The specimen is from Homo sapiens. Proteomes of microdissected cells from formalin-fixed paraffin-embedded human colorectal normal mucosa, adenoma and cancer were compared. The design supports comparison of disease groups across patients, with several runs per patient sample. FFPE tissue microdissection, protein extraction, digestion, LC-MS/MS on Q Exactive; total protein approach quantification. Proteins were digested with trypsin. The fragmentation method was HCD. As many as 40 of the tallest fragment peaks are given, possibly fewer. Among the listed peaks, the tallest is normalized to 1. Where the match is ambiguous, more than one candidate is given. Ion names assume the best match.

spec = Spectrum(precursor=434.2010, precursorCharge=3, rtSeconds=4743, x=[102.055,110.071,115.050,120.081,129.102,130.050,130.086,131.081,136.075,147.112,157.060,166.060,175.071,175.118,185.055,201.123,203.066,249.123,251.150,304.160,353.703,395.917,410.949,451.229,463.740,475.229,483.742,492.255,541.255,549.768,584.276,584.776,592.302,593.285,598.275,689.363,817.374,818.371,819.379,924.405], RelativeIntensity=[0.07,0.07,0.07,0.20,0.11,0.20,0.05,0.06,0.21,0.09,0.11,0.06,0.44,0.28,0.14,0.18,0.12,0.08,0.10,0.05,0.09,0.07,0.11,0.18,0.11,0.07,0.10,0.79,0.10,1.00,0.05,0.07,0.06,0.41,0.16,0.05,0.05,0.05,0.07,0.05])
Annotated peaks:
- 175.118: y1
- 304.160: y2
- 451.229: y3
- 353.703: y5^2
- 492.255: y7^2
- 549.768: y8^2
- 593.285: y9^2
- 203.066: b2
- 483.742: y7-NH3^2
- 541.255: y8-NH3^2
- 584.276: y9-H2O^2
- 584.776: y9-NH3^2
- 185.055: b2-H2O
- 175.071: a2
- 102.055: immonium E
- 120.081: immonium F
- 136.075: immonium Y
Sequence: DSDNYRVFER, near certain, 99%
Modified residues: none; Monoisotopic mass: 1299.5844 Da; Precursor error: -2.5 ppm; Intensity explained: 68%; Cleavages seen: 7 of 9; Observed mass: 1299.581 Da